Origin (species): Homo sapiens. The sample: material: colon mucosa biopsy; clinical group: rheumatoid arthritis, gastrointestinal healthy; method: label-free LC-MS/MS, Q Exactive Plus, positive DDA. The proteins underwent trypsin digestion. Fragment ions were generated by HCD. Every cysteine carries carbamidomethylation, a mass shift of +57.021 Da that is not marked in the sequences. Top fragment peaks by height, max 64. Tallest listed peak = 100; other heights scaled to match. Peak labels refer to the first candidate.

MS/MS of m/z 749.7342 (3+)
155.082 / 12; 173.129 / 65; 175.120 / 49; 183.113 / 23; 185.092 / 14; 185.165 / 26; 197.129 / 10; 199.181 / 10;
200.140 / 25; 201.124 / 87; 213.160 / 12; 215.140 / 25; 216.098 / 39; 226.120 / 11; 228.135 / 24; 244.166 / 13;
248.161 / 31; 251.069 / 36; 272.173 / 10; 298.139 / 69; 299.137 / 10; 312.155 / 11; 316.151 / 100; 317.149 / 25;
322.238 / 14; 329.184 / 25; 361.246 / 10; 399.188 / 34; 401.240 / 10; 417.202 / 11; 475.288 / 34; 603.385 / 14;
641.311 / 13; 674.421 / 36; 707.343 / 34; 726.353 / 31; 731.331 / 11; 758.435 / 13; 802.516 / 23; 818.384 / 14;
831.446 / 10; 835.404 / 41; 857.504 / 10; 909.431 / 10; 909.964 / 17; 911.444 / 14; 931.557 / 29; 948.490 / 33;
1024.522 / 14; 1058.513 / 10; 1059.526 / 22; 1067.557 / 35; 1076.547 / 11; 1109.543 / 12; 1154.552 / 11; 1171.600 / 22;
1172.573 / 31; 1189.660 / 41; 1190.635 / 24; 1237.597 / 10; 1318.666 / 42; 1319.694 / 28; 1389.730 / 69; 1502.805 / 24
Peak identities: {"a2": 173.129, "b2-H2O": 183.113, "int LT-H2O": 197.129, "int KA": 200.140, "b2": 201.124, "int LT": 215.140, "int TN": 216.098, "int NL": 228.135, "y2": 248.161, "b3-H2O": 298.139, "int TTN-H2O": 299.137, "b3": 316.151, "int TTN": 317.149, "int TNL": 329.184, "y3": 361.246, "int SDLT": 417.202, "y4": 475.288, "y5": 603.385, "y6": 674.421, "y7": 802.516, "y8": 931.557, "y19(2+)": 1067.557, "y12": 1389.730, "y13": 1502.805}
Peptide: ISDLTTNLAEEEEKAKNLTK (almost certain, 99%)
Chemical formula: C95H163N25O37
Monoisotopic mass: 2246.1642 Da
Share of listed intensity explained: 52%
Protein: Myosin-11 (MYH11, P35749)
Taxon: Homo sapiens